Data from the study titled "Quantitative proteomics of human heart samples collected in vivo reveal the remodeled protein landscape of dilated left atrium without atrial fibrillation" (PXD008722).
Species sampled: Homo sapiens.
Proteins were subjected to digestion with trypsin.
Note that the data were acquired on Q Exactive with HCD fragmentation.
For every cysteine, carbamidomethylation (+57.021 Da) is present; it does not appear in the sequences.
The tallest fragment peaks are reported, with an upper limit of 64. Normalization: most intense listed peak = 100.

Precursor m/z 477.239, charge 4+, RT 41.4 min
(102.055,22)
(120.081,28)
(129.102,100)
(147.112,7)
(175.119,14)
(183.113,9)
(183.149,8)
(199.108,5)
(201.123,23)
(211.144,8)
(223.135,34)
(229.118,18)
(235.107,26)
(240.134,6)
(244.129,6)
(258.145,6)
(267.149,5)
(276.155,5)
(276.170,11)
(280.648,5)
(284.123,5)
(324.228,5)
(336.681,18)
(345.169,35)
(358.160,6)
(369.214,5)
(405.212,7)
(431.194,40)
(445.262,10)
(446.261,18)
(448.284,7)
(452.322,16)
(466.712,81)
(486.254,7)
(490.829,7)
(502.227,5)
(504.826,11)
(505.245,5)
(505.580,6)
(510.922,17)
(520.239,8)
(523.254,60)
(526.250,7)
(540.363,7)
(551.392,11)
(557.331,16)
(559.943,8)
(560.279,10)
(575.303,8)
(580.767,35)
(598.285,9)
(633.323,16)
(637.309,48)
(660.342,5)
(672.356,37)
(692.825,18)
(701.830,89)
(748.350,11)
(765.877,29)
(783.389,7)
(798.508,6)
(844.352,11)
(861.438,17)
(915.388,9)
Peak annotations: 175.119 y1 +R, 445.262 y3 +NR, 223.135 y3^2, 280.648 y4^2 +D, 345.169 y5^2 +E, 431.194 y7^2 +GD, 466.712 y8^2 +A, 523.254 y9^2 +I, 580.767 y10^2 +D, 637.309 y11^2 +L, 701.830 y12^2 +E, 765.877 y13^2 +K, 510.922 y13^3, 559.943 y14^3 +F, 598.285 y15^3 +D, 229.118 b2 +ID, 633.323 b5 +FKE, 861.438 b7 +LD, 844.352 y7-17, 915.388 y8-17, 692.825 y12-18^2, 244.129 b4-17^2, 201.123 a2, 240.134 internal KE-18, 258.145 internal KE, 276.170 internal FK, 358.160 internal ELD, 405.212 internal FKE, 486.254 internal KELD, 520.239 internal DFKE, 102.055 imm E, 120.081 imm F, 560.279 y14^3 13C
Candidate: IDFKELDIAGDEDNRR 99%
Modified residues: none
Elemental formula: C80H128N24O30
Calculated monoisotopic mass: 1904.9228 Da
Backbone bonds with an ion: 13 of 15
Protein: SH3 domain-binding glutamic acid-rich protein (SH3BGR, P55822)
Organism: Homo sapiens
Precursor neutral mass: 1904.927 Da
Order taken from the database: G10-D11, N14-R15
Likely also present: KDTVIKPLLVEPEGLEK, charge 4, m/z 477.78; its peaks: 147.112 y1, 276.155 y2, 446.261 y4, 557.331 b5, 575.303 y5, 672.356 y6